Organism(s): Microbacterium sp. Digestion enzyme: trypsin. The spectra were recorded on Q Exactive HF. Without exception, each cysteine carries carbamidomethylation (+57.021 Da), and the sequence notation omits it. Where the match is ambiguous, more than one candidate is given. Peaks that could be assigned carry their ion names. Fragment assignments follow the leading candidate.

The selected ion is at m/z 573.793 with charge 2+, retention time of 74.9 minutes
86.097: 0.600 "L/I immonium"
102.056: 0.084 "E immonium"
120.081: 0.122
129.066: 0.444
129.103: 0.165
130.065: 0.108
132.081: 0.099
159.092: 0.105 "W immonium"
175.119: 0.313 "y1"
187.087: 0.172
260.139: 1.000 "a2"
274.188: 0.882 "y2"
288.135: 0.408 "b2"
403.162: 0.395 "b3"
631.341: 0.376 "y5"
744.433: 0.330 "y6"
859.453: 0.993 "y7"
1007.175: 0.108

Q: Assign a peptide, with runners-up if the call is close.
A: TWDIIEDVR
ID confidence: 0.99

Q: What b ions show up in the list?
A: b2 and b3.